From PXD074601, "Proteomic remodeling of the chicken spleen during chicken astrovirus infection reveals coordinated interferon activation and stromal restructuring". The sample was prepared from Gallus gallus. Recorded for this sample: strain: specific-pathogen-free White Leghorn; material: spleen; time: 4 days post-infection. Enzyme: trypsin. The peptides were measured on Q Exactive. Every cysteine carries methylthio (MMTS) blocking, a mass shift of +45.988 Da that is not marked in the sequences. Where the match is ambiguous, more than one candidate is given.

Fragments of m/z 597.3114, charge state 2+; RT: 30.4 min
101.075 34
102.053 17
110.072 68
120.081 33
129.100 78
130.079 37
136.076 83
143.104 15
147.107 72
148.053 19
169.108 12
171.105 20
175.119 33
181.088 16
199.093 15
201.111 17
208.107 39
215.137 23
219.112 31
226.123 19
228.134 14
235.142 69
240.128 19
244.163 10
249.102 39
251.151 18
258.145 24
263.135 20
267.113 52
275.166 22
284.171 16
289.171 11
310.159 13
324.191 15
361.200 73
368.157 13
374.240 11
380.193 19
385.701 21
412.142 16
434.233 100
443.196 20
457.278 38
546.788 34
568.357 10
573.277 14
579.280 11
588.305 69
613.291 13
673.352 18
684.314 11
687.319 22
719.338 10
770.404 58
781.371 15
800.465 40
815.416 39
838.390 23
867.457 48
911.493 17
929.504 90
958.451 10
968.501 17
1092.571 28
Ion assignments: 434.233 y9^2, 588.305 parent-H2O^2, 770.404 y8, 867.457 y9, 208.107 b2-H2O, 457.278 y5, 385.701 y8^2, 226.123 b2, 673.352 y7, 968.501 y10, 579.280 internal PPSEPA, 958.451 b10-H2O, 719.338 b7-H2O
Best candidate: QPTPPSEPAAAK, probability 90%
Modified residues: none
Calculated mass: 1192.6088 Da
Precursor mass error: -0.5 ppm
Matched intensity: 24%
Observed mass: 1192.608 Da
Residues whose order the peaks leave open: Q1-P2, S6-E7, P8-K12